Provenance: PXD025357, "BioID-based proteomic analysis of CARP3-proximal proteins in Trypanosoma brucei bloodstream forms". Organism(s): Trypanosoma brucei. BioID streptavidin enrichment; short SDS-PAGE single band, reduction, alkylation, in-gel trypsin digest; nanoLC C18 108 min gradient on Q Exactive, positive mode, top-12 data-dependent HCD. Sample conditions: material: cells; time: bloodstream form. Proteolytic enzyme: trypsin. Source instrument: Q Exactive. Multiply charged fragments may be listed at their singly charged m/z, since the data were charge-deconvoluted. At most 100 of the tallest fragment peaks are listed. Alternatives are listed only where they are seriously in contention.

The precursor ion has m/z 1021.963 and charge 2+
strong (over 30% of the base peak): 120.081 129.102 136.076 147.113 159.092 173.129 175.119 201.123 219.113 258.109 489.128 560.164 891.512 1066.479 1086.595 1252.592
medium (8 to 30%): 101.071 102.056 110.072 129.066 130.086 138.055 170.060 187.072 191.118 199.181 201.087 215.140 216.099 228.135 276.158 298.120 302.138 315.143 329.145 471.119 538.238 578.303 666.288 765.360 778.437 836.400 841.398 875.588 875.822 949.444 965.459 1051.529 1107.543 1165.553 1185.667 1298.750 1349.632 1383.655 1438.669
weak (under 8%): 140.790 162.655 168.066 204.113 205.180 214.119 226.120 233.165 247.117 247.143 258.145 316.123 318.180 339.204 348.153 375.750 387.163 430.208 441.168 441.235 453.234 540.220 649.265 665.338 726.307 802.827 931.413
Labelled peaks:
147.113 → y1
276.158 → y2
538.238 → y4
666.288 → y5
765.360 → y6
836.400 → y7
965.459 → y8
1066.479 → y9
1165.553 → y10
1252.592 → y11
1438.669 → y12
219.113 → b2
348.153 → b3
129.102 → y1-H2O
130.086 → y1-NH3
258.145 → y2-H2O
649.265 → y5-NH3
387.163 → b4-H2O
191.118 → a2
258.109 → AEG internal
329.145 → AEGA internal
430.208 → AVQM internal
101.071 → immonium Q
102.056 → immonium E
120.081 → immonium F
159.092 → immonium W
Likeliest peptide: FAEGAEWSVTEAVQMMEK
Estimated confidence: 0.99
Mods: none; Elemental formula: C89H135N21O30S2; Calculated monoisotopic mass: 2041.9125 Da; Bonds covered: 13 of 17; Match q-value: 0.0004